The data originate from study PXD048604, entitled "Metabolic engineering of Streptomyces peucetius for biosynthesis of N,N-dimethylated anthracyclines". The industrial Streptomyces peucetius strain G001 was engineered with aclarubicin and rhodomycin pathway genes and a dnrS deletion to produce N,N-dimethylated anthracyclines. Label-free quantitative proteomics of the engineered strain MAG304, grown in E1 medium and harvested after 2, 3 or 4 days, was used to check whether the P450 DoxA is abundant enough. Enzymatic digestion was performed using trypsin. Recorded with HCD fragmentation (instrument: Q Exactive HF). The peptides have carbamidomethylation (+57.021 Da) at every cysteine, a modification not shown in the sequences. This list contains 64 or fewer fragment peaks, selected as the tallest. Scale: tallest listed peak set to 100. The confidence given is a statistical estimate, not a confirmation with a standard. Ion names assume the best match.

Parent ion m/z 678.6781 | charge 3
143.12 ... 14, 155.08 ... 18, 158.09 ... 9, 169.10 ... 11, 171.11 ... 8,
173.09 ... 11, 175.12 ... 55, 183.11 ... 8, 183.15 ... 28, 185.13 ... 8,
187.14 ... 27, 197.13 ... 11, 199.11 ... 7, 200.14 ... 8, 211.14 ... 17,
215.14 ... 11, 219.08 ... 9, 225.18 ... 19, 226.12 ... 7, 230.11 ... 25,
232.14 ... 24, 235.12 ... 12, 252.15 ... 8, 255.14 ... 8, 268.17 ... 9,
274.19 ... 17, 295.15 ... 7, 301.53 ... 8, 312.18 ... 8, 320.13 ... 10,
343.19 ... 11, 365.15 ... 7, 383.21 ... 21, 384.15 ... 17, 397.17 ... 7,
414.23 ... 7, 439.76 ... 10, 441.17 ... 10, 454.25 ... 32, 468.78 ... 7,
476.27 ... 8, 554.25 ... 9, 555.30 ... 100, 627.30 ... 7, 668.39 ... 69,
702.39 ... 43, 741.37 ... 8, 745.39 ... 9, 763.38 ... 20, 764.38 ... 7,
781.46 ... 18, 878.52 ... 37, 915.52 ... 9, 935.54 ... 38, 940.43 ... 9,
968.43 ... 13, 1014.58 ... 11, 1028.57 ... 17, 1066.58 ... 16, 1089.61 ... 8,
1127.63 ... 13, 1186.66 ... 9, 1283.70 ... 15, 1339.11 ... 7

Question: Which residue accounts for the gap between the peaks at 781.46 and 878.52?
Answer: Here the gap is 97.06, a match for proline (P) with its residue mass of 97.05.

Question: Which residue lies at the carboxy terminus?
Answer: Arginine, R.

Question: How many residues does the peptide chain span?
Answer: Peptide length = 20 residues.

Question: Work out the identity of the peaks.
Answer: 555.30 (y5); 668.39 (y6); 175.12 (y1); 935.54 (y9); 878.52 (y8); 454.25 (y4); 183.15 (internal-PL-CO); 187.14 (internal-IT-CO); 383.21 (y3); 155.08 (internal-GP); 781.46 (y7); 211.14 (internal-PL); 384.15 (internal-PGND); 1066.58 (y10); 143.12 (a2); 968.43 (b10); 197.13 (internal-IT-H2O); 173.09 (internal-TA); 215.14 (internal-IT); 439.76 (y8^2); 268.17 (b3); 554.25 (b6); 940.43 (a10); 158.09 (y1-NH3); 171.11 (b2); 312.18 (y2); 199.11 (internal-PT); 295.15 (y2-NH3)

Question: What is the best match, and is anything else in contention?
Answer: IGPGNDPTSEMGPLITAAHR
Match confidence: almost certain, 99%
Other candidates: none